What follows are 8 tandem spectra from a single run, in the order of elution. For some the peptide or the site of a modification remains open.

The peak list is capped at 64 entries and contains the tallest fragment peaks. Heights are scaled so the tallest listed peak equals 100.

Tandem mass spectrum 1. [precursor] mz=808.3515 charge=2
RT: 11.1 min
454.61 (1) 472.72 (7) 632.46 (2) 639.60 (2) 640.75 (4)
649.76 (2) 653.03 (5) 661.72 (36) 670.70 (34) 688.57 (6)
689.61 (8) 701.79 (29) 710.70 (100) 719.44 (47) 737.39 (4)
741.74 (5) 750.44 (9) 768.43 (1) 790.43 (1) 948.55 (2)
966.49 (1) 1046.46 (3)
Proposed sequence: (tmt)-S(ph)RS(ph)RTS(ph)PVTR
Confidence: long shot, 25%
Other possibilities: (tmt)-SRS(ph)RT(ph)S(ph)PVTR, long shot, 15%; (tmt)-S(ph)RSRT(ph)S(ph)PVTR, long shot, 15%
Annotated peaks, taking the likeliest candidate: 670.70 b8^2+, 1046.46 b6-98

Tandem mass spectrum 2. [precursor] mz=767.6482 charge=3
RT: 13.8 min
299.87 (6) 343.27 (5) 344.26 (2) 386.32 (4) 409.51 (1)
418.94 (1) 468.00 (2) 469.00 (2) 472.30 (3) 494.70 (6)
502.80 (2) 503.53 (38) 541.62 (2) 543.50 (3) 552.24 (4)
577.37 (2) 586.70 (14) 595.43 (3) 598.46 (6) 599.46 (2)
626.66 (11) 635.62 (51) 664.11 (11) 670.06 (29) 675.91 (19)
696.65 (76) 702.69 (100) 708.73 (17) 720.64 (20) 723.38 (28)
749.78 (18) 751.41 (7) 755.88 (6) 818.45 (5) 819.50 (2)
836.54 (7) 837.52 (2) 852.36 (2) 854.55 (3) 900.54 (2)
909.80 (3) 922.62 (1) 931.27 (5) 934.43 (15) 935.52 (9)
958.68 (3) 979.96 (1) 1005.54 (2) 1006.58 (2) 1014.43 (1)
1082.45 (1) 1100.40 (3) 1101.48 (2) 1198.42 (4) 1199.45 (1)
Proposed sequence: (tmt)-RPDHSGGS(ph)PS(ph)PPTS(ph)EPAR
Confidence: likely, 65%
Other possibilities: (tmt)-RPDHSGGS(ph)PS(ph)PPT(ph)SEPAR, long shot, 25%
Species: Homo sapiens
Annotated peaks, taking the likeliest candidate: 299.87 b3^2+, 343.27 y3, 386.32 b1, 468.00 y8^2+, 472.30 y4, 503.53 b8-98^2+, 598.46 b3, 599.46 b3 iso1, 635.62 b10-98^2+, 702.69 y12-18^2+, 723.38 y6-17, 836.54 y8-98, 931.27 b15-98^2+, 934.43 y8, 935.52 y8 iso1, 958.68 y17^2+, 1005.54 b8-98, 1100.40 y10-98, 1198.42 y10, 1199.45 y10 iso1

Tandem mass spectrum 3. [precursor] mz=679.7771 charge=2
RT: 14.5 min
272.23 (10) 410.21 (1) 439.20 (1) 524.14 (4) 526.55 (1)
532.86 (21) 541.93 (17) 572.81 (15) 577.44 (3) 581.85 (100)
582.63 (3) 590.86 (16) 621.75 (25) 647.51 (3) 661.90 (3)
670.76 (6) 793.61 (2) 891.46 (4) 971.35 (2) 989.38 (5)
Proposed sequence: (tmt)-S(ph)RS(ph)LSS(ph)PR
Confidence: long shot, 35%
Other possibilities: (tmt)-S(ph)RSLS(ph)S(ph)PR, long shot, 25%; (tmt)-SRS(ph)LS(ph)S(ph)PR, long shot, 15%
Annotated peaks, taking the likeliest candidate: 272.23 y2, 439.20 y3, 670.76 parent-18^2+, 989.38 b6-98

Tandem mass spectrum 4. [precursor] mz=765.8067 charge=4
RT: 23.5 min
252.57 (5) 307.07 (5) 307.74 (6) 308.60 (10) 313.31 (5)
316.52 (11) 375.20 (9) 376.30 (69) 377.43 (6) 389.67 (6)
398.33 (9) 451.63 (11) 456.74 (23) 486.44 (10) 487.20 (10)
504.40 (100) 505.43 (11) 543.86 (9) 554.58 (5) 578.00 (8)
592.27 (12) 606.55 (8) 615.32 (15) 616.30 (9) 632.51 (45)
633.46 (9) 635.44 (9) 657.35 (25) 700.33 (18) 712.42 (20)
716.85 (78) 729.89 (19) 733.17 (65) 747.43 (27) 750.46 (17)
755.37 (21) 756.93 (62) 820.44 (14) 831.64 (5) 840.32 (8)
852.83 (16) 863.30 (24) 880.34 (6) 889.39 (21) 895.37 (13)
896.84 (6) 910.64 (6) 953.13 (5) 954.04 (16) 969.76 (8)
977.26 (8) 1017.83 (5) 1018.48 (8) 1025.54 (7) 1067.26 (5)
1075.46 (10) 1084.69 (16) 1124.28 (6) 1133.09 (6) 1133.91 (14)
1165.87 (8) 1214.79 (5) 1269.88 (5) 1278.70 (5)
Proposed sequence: (tmt)-QEPS(ph)EDEQEQGT(ph)SAES(ph)EPEQK(tmt)
Confidence: long shot, 35%
Other possibilities: (tmt)-QEPS(ph)EDEQEQGTS(ph)AES(ph)EPEQK(tmt), long shot, 30%; (tmt)-QEPS(ph)EDEQEQGT(ph)S(ph)AESEPEQK(tmt), long shot, 25%
Species: Homo sapiens
Annotated peaks, taking the likeliest candidate: 252.57 y2^2+, 376.30 y1, 377.43 y1 iso1, 504.40 y2, 505.43 y2 iso1, 615.32 y3-18, 657.35 y9^2+, 712.42 y4-18, 733.17 b4-18, 755.37 b10^2+, 840.32 y12^2+, 863.30 b5-17, 880.34 b5, 977.26 b6-18, 1017.83 b15^2+, 1124.28 b7, 1165.87 b17^2+ or b18-98^2+, 1269.88 b19-18^2+

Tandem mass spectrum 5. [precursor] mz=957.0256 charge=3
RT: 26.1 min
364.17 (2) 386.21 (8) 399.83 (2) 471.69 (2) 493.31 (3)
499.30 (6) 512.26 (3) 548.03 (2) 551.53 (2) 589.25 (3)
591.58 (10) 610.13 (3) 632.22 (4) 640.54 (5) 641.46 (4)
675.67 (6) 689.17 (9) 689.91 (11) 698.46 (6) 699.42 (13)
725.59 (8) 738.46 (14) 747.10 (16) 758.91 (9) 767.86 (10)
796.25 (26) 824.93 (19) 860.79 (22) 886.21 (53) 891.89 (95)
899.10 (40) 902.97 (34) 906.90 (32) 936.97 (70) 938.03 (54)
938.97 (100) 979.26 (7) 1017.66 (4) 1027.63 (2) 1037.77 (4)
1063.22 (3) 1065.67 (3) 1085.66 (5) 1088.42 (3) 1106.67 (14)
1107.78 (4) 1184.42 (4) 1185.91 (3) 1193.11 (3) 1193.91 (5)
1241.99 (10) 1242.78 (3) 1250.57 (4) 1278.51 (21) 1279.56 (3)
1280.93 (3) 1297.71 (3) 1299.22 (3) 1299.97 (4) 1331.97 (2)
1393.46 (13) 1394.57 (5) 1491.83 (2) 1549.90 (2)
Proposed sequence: (tmt)-GRSS(ph)ES(ph)S(ph)C(cam)GVDGDYEDAELNPR
Confidence: long shot, 30%
Other possibilities: (tmt)-GRS(ph)SES(ph)S(ph)C(cam)GVDGDYEDAELNPR, long shot, 25%; (tmt)-GRS(ph)S(ph)ES(ph)SC(cam)GVDGDYEDAELNPR, long shot, 25%; (tmt)-GRS(ph)S(ph)ESS(ph)C(cam)GVDGDYEDAELNPR, long shot, 20%
Species: Homo sapiens
Annotated peaks, taking the likeliest candidate: 386.21 y3, 499.30 y4, 512.26 b3-18, 689.17 b9^2+, 689.91 b10-98^2+, 699.42 y6, 747.10 y13^2+, 796.25 b11^2+ or y7-18, 824.93 b12^2+, 938.97 y16^2+, 979.26 b15-98^2+, 1088.42 y9-18, 1106.67 y9, 1107.78 y9 iso1, 1185.91 b18^2+, 1193.91 b19-98^2+, 1250.57 b20-98^2+, 1278.51 y11, 1299.22 b21-98^2+, 1393.46 y12, 1394.57 y12 iso1

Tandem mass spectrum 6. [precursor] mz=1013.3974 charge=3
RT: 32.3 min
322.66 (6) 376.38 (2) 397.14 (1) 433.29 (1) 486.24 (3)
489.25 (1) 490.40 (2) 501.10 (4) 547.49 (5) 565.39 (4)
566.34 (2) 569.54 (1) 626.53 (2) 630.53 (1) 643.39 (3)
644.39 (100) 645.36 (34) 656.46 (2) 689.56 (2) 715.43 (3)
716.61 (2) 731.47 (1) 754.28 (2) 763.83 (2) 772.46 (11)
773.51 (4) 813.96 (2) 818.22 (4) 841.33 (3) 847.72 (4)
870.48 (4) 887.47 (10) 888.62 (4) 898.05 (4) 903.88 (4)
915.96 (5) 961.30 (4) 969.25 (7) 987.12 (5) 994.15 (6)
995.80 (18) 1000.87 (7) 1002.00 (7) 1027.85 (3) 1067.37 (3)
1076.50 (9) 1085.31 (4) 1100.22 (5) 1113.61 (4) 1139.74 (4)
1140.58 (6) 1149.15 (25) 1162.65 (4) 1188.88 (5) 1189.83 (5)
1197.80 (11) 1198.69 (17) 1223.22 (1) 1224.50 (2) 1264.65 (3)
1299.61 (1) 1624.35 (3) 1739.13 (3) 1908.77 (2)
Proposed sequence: (tmt)-C(cam)SSS(ph)S(ph)GGGS(ph)SGDEDGLELDGAPGGGK(tmt)
Confidence: long shot, 15%
Other possibilities: (tmt)-C(cam)S(ph)S(ph)S(ph)SGGGSSGDEDGLELDGAPGGGK(tmt), long shot, 15%; (tmt)-C(cam)SSS(ph)S(ph)GGGSS(ph)GDEDGLELDGAPGGGK(tmt), long shot, 10%; (tmt)-C(cam)S(ph)S(ph)SS(ph)GGGSSGDEDGLELDGAPGGGK(tmt), long shot, 10%
Annotated peaks, taking the likeliest candidate: 322.66 y5^2+, 376.38 y1, 433.29 y2, 490.40 y3, 547.49 y4, 565.39 y10^2+, 644.39 y5, 645.36 y5 iso1, 715.43 y6, 772.46 y7, 773.51 y7 iso1, 887.47 y8, 888.62 y8 iso1, 1027.85 b18-98^2+, 1067.37 b18-18^2+, 1076.50 b18^2+, 1113.61 b20-98^2+, 1149.15 b21-98^2+, 1162.65 b20^2+, 1197.80 b21^2+ or b22-98^2+, 1624.35 b13

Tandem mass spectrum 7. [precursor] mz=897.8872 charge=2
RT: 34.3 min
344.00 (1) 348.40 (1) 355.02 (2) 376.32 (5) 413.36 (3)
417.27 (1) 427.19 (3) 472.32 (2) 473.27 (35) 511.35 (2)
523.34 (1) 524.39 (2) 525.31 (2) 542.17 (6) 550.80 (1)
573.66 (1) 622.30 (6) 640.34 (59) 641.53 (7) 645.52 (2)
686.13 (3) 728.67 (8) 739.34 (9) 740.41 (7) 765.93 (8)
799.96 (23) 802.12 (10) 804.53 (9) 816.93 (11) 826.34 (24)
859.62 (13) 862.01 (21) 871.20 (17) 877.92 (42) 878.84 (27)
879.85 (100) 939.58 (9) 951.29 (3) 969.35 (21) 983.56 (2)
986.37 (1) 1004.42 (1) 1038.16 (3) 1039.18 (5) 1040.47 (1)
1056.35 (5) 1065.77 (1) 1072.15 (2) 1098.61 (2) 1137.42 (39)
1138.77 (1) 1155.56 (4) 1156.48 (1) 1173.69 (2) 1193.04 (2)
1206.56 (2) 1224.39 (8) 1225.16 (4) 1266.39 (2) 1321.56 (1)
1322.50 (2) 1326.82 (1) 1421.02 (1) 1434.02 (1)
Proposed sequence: (tmt)-Y(ph)S(ph)EPRGY(ph)PK(tmt)
Confidence: near certain, 98%
Chemical formula: C66[13C]8H116N15[15N]2O28P3 | Intensity explained: 22% | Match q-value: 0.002 | Species: Homo sapiens | Order taken from the database: Y1-S2, E3-P8
Annotated peaks: 376.32 y1, 473.27 b1 or y2, 542.17 b2-98, 622.30 b2-18, 640.34 b2, 641.53 b2 iso1, 1155.56 y7, 1156.48 y7 iso1, 1224.39 b7-98, 1321.56 b8-98

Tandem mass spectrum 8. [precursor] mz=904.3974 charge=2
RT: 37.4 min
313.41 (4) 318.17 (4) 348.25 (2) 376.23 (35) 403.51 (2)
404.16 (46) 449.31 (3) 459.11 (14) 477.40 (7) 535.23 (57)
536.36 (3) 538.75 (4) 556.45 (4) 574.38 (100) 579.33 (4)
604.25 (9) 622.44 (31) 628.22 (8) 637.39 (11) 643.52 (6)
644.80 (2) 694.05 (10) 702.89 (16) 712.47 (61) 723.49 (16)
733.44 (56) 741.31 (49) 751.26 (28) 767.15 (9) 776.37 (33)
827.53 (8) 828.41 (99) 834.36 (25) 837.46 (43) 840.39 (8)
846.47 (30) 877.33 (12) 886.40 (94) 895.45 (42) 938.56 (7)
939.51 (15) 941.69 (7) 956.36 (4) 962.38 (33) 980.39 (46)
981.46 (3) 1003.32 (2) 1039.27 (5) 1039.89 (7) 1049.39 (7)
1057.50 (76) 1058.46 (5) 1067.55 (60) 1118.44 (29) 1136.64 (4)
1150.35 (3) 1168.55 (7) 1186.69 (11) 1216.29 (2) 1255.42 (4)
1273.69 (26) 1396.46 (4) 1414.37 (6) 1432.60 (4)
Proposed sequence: (tmt)-Y(ph)S(ph)TY(ph)HIPTK(tmt)
Confidence: likely, 65%
Other possibilities: (tmt)-YS(ph)T(ph)Y(ph)HIPTK(tmt), long shot, 20%; (tmt)-Y(ph)ST(ph)Y(ph)HIPTK(tmt), long shot, 10%
Species: Homo sapiens
Annotated peaks, taking the likeliest candidate: 376.23 y1, 477.40 y2, 556.45 y3-18, 574.38 y3, 643.52 b3-98, 741.31 b3, 886.40 b4-98, 895.45 parent-18^2+, 956.36 a4, 1049.39 y6-18, 1067.55 y6, 1136.64 b6-98, 1168.55 y7, 1216.29 b6-18, 1414.37 b8-18, 1432.60 b8

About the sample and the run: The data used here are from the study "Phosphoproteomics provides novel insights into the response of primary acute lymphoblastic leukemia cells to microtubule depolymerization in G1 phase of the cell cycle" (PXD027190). organism=Homo sapiens. The sample: strain: ALL-5 primary acute lymphoblastic leukemia cells; material: cells (G1 phase, elutriated); health: acute lymphoblastic leukemia; medium: Iscove's Modified Dulbecco's Medium with supplements; extract: phosphopeptide enriched (TiO2 and Fe-NTA). The digestion used trypsin. These spectra were measured on Orbitrap Fusion Lumos. Fragment tolerance: 0.5 m/z.